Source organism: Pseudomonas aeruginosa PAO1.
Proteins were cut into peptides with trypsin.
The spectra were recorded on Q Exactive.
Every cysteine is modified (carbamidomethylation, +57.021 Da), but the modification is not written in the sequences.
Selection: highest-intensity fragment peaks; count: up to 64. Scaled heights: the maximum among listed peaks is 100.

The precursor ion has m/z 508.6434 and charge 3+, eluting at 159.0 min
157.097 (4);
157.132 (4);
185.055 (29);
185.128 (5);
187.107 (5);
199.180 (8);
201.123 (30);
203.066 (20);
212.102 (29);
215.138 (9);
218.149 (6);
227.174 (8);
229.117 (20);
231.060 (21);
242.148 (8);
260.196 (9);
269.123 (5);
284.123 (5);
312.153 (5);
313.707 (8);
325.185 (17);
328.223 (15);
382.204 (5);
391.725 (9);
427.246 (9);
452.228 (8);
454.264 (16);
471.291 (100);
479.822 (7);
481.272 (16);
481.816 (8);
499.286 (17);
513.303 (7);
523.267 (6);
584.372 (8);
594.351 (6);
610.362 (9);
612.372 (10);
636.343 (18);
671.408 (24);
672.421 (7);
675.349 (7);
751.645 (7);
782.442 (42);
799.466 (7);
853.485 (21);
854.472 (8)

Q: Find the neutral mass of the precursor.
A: Result 1522.908 Da; calc: (m/z − 1.00728) × 3.

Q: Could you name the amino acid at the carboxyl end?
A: It is lysine (K).

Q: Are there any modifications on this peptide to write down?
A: Modifications to report: none.

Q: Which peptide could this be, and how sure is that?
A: VGQTLLLQSLPNLK, high, 99%

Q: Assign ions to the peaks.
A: y2+ at 260.196, y4+ at 471.291, y5+ at 584.372, y6+ at 671.408, y7+ at 799.466, b2+ at 157.097, b5+ at 499.286, b6+ at 612.372, y4-NH3+ at 454.264, y7-NH3+ at 782.442, y7-NH3++ at 391.725, b5-H2O+ at 481.272, internal LL-CO at 199.180, internal SL at 201.123, internal PN at 212.102, internal TL at 215.138, internal LL at 227.174, internal LQ at 242.148, internal LPN at 325.185, internal TLL at 328.223

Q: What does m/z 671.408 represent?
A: The ion at m/z 671.408 is y6+, corresponding to the last 6 residues (SLPNLK), charge 1+.